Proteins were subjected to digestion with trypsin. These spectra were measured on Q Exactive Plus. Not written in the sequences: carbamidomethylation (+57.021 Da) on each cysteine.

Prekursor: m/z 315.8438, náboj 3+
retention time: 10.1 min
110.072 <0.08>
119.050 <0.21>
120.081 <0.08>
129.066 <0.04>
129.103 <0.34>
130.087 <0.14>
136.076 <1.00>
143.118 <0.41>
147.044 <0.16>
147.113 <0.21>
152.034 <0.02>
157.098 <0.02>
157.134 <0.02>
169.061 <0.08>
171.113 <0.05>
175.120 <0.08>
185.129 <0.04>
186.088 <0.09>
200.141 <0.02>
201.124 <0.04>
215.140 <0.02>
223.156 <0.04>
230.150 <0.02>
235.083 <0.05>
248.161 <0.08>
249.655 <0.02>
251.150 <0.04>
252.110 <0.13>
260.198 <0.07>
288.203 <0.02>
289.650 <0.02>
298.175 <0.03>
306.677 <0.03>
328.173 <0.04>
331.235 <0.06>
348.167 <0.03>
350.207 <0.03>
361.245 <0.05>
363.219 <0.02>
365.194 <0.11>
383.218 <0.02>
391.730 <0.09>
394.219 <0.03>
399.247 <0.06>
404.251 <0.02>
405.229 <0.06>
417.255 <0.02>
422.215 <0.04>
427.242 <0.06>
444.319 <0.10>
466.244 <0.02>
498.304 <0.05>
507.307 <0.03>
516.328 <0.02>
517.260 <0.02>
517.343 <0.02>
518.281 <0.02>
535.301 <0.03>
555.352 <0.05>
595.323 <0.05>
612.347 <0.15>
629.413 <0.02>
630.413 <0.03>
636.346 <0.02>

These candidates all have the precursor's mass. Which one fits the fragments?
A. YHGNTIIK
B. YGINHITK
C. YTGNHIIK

YGINHITK, listed as B.

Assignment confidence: confident, 99%
Labelled peaks:
147.11 → y1
248.16 → y2
361.25 → y3
498.30 → y4
249.66 → y4^2
612.35 → y5
306.68 → y5^2
363.22 → y6^2
391.73 → y7^2
129.10 → y1-H2O
130.09 → y1-NH3
230.15 → y2-H2O
595.32 → y5-NH3
383.22 → y7-NH3^2
365.19 → int INH
422.22 → int GINH
466.24 → int NHIT
110.07 → imm(H)
136.08 → imm(Y)